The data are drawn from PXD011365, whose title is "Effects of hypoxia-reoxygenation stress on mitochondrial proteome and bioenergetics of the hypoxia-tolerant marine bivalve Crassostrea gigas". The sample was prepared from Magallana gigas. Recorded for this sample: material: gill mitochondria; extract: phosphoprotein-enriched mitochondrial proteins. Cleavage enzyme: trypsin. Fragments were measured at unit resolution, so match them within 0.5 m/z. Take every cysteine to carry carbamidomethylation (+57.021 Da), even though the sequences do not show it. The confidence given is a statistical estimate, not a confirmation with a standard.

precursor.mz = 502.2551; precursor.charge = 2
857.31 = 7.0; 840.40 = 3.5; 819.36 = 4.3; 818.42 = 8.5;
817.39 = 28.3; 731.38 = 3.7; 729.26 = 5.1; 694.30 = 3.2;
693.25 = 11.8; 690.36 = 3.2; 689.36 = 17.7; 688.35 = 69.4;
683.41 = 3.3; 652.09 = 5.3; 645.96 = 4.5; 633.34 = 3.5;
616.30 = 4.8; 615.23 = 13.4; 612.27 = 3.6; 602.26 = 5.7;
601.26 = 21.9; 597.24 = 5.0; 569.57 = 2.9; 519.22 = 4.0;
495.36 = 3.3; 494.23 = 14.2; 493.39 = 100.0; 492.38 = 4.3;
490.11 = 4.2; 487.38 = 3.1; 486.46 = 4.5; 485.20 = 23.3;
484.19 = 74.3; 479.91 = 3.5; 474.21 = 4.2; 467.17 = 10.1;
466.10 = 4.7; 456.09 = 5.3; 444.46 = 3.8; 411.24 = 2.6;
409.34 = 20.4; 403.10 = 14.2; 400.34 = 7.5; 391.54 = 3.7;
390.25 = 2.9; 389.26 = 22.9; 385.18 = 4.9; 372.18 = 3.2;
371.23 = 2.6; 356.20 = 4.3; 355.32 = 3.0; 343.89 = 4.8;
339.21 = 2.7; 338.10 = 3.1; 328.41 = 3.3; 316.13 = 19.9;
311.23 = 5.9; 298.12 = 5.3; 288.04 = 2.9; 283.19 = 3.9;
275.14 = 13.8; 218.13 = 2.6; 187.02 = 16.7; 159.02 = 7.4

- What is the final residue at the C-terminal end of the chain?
  That is lysine (K).

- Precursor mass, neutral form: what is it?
  A neutral mass of 1002.496 Da follows from (m/z − 1.00728) × 2.

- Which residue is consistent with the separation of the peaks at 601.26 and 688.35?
  gap=87.09; residue=serine (S); residue mass=87.03

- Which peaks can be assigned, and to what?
  218.13,y2+ +AK
275.14,y3+ +G
389.26,y4+ +N
601.26,y6+ +VL
688.35,y7+ +S
817.39,y8+ +E
409.34,y8++
187.02,b2+ +DA
316.13,b3+ +E
403.10,b4+ +S
615.23,b6+ +VL
729.26,b7+ +N
857.31,b9+ +GA
371.23,y4-H2O+
372.18,y4-NH3+
298.12,b3-H2O+
385.18,b4-H2O+
484.19,b5-H2O+
597.24,b6-H2O+
840.40,b9-NH3+
159.02,a2+
288.04,a3+
474.21,a5+
493.39,prec-H2O++
390.25,y4+ isotope
602.26,y6+ isotope
616.30,b6+ isotope
689.36,y7+ isotope
818.42,y8+ isotope

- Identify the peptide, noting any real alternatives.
  DAESVLNGAK
Reliability: very high
Other candidates: none

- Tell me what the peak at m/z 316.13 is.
  m/z 316.13 is assigned as b3+, that is, the first 3 residues (DAE), charge 1+.

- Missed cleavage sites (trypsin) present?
  None present.

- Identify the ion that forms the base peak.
  mz=493.39; ion=prec-H2O++; description=the whole peptide after loss of water